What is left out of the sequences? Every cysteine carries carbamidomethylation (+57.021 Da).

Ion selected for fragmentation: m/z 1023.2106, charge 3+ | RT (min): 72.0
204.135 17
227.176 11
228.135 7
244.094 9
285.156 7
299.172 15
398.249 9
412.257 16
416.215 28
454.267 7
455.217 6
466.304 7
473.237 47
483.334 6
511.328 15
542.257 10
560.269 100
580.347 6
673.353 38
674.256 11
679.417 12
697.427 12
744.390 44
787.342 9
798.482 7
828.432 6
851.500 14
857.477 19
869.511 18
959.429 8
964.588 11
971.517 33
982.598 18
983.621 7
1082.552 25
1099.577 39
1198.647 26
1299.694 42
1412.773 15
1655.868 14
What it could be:
1. LLGQVSVTAIGNCVNELTVQNLAISGPN[Deamidated]GK - high, 98%
Molecular formula: C131H223N37O45S
Cleavages seen: 19 of 29
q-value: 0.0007
Protein's organism: Galleria mellonella
Precursor neutral mass: 3066.610 Da
Stretches of unproven order: G3-Q4, S6-V7, G11-V14, N15-L17, P27-N28, G29-K30
Interpreted peaks: 560.269 = y6, 473.237 = y5, 744.390 = y8, 1299.694 = y13, 1099.577 = y11, 673.353 = y7, 971.517 = y10, 416.215 = y4, 1198.647 = y12, 1082.552 = y11-NH3, 857.477 = y9, 869.511 = b9, 982.598 = b10, 204.135 = y2, 412.257 = b4, 1412.773 = b14, 511.328 = b5, 299.172 = int LGQ, 851.500 = b9-H2O, 697.427 = b7, 679.417 = b7-H2O, 964.588 = b10-H2O, 227.176 = b2, 542.257 = y6-H2O, 244.094 = int NE, 285.156 = int GQV, 228.135 = int QV, 798.482 = b8, 580.347 = b6-H2O, 483.334 = a5, 828.432 = y16++

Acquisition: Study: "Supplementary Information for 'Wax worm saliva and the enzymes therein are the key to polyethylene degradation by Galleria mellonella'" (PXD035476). Sample source (organism): Galleria mellonella. The study asks whether wax worm (Galleria mellonella larva) saliva and its enzymes oxidize and depolymerize polyethylene. Saliva proteins were profiled by shotgun proteomics, and fractions from size exclusion and ion exchange chromatography were analysed to narrow down candidate oxidases. The peptides come from proteins digested with trypsin. These spectra were measured on Q Exactive HF.